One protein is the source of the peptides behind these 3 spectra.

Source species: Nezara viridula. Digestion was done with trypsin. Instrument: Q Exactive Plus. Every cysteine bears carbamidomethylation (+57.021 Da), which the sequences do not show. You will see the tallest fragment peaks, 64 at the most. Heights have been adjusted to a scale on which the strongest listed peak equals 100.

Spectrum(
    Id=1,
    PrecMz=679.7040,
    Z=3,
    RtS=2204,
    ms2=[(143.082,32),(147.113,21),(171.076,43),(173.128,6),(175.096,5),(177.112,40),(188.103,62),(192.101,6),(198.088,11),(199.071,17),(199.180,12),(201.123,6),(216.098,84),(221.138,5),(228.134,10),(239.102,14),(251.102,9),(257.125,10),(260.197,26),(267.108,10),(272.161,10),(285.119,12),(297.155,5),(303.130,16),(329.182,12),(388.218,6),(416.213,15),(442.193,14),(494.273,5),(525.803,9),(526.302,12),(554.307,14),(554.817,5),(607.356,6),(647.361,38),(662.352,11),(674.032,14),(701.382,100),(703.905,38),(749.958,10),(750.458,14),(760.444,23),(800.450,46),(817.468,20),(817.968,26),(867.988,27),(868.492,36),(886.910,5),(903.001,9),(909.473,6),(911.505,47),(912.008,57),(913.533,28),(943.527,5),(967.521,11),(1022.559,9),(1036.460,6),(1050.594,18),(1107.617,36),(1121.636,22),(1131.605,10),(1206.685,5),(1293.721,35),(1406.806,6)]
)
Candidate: NTSTNLISVGHIVPNTEIK
Conf.: almost certain
Annotated peaks: y1 (147.113), int. IS-CO (173.128), a2 (188.103), b2-H2O (198.088), b2-NH3 (199.071), int. IS (201.123), b2 (216.098), int. NL (228.134), y2 (260.197), b3-H2O (285.119), b3 (303.130), int. TNL (329.182), int. STNL (416.213), int. PNTE (442.193), y9²⁺ (525.803), y9²⁺ isotope (526.302), y10²⁺ (554.307), y12²⁺ (647.361), prec-NH3³⁺ (674.032), y6 (701.382), y13²⁺ (703.905), y14²⁺ (760.444), y7 (800.450), y15²⁺ (817.468), y15²⁺ isotope (817.968), y16²⁺ (867.988), y16²⁺ isotope (868.492), y17-NH3²⁺ (903.001), y17²⁺ (911.505), y17²⁺ isotope (912.008), y8 (913.533), y9 (1050.594), y10 (1107.617), y11 (1206.685), y12 (1293.721), y13 (1406.806)

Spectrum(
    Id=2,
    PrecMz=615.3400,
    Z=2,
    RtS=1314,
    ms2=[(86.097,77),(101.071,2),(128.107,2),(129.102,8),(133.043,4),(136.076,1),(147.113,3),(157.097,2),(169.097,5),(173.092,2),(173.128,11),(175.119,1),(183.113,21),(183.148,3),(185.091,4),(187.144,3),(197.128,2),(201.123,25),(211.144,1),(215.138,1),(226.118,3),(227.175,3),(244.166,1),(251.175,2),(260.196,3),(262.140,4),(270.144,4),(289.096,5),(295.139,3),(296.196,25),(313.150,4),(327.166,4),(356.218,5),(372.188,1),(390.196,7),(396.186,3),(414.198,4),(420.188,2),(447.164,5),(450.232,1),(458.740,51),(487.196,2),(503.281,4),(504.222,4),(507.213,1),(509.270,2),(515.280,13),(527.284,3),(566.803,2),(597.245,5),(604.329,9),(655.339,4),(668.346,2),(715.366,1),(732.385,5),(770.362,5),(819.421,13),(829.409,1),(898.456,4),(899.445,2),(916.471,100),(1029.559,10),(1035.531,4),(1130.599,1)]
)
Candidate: VTIPSQTIQDK
Conf.: almost certain
Annotated peaks: immonium L/I (86.097), immonium Q (101.071), y1-H2O (129.102), y1 (147.113), int. PS-CO (157.097), a2 (173.128), b2-H2O (183.113), int. IP-CO (183.148), int. PS (185.091), int. TI-CO (187.144), int. TI-H2O (197.128), b2 (201.123), int. IP (211.144), int. TI (215.138), y2 (262.140), int. PSQ-H2O (295.139), b3-H2O (296.196), int. PSQ (313.150), y3-H2O (372.188), y3 (390.196), int. PSQT (414.198), y8²⁺ (458.740), y4 (503.281), y9²⁺ (515.280), int. PSQTI (527.284), y5 (604.329), int. PSQTIQ (655.339), y6-NH3 (715.366), y6 (732.385), y7 (819.421), y8-H2O (898.456), y8-NH3 (899.445), y8 (916.471), y9 (1029.559), y10 (1130.599)

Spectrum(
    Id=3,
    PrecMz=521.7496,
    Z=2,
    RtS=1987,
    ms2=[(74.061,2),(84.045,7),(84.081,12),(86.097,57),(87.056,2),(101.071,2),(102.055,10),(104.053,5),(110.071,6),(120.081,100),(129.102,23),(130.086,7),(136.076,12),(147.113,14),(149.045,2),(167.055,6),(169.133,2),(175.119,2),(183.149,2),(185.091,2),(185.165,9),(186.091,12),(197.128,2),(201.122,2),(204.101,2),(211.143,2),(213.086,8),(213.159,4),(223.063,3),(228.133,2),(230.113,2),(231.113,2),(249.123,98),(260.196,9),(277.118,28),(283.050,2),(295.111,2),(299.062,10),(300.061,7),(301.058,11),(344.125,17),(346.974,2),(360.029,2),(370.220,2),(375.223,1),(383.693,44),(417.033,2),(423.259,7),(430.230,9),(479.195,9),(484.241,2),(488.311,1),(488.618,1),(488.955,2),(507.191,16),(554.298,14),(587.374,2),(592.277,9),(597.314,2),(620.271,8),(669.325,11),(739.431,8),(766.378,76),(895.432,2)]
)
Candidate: FEPDMYLK
Conf.: almost certain
Annotated peaks: immonium E-H2O (84.045), immonium K-NH3 (84.081), immonium L/I (86.097), immonium E (102.055), immonium M (104.053), immonium F (120.081), y1-H2O (129.102), y1-NH3 (130.086), immonium Y (136.076), y1 (147.113), int. PD-CO (185.091), int. PD (213.086), a2 (249.123), y2 (260.196), b2 (277.118), int. MY (295.111), int. PDM (344.125), y6²⁺ (383.693), y3 (423.259), int. PDMY (507.191), y4 (554.298), int. PDMYL (620.271), y5 (669.325), y6 (766.378)

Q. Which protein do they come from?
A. Luciferin 4-monooxygenase (NEZAVI_LOCUS3158, A0A9P0GYC3).

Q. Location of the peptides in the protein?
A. VTIPSQTIQDK (41-51), FEPDMYLK (294-301), NTSTNLISVGHIVPNTEIK (380-398).

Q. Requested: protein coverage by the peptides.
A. Residues covered: 38; residues in the protein: 565; coverage: 7%.